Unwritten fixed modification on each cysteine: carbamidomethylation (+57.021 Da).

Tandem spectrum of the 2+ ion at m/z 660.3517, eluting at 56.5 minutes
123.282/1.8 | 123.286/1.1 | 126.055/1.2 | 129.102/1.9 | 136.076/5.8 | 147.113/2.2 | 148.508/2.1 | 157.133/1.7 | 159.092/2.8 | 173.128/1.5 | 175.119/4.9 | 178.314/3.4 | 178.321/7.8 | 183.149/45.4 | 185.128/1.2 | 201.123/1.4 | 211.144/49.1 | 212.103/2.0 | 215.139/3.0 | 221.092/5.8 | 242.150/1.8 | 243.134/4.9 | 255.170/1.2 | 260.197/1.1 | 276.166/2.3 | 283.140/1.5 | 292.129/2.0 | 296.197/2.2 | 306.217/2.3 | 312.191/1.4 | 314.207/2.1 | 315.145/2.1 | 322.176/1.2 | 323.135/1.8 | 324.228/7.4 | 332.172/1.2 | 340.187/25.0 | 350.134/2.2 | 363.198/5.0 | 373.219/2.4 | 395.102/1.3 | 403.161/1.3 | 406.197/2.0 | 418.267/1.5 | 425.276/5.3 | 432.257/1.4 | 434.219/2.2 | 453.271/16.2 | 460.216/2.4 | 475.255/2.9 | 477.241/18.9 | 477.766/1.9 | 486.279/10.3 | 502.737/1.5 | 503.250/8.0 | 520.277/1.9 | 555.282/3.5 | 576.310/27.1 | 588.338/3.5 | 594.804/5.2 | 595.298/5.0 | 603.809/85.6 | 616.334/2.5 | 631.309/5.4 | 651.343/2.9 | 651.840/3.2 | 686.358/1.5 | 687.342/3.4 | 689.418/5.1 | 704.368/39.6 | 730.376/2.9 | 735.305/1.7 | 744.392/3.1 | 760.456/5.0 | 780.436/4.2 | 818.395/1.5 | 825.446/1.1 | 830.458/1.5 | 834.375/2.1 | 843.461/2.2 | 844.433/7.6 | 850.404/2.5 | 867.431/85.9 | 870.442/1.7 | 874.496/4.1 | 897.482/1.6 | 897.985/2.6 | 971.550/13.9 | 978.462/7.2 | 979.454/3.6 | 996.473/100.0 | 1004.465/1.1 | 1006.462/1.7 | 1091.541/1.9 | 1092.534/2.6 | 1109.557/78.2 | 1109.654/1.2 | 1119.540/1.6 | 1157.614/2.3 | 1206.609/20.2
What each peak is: 175.119 y1; 276.166 y2; 363.198 y3; 477.241 y4; 576.310 y5; 704.368 y6; 867.431 y7; 434.219 y7(2+); 996.473 y8; 1109.557 y9; 555.282 y9(2+); 1206.609 y10; 603.809 y10(2+); 211.144 b2; 324.228 b3; 453.271 b4; 616.334 b5; 744.392 b6; 843.461 b7; 460.216 y4-NH3; 686.358 y6-H2O; 687.342 y6-NH3; 850.404 y7-NH3; 978.462 y8-H2O; 979.454 y8-NH3; 1091.541 y9-H2O; 1092.534 y9-NH3; 594.804 y10-H2O(2+); 595.298 y10-NH3(2+); 306.217 b3-H2O; 825.446 b7-H2O; 183.149 a2; 425.276 a4; 588.338 a5; 651.343 precursor-H2O(2+); 651.840 precursor-NH3(2+); 215.139 int. LE-CO; 243.134 int. LE; 292.129 int. YQ; 322.176 int. PLE-H2O; 340.187 int. PLE; 406.197 int. LEY; 503.250 int. PLEY; 631.309 int. PLEYQ; 730.376 int. PLEYQV; 136.076 Y immonium
Best candidate: LPLEYQVNSTR (prob. 99%)
Calculated mass: 1318.6881 Da | Precursor error: +0.6 ppm | Cleavages seen: 10 of 10 | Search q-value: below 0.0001 | Residues the ladder does not order: none

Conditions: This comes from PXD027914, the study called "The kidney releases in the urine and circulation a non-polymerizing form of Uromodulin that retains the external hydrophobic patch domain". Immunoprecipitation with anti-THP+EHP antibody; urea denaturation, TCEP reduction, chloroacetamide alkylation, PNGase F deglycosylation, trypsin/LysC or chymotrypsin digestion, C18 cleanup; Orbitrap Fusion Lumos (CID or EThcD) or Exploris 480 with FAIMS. Sample conditions: organism: Homo sapiens; method: Orbitrap Fusion Lumos, trypsin digest, EThcD. The proteins had been digested by trypsin. Fragmentation used: HCD.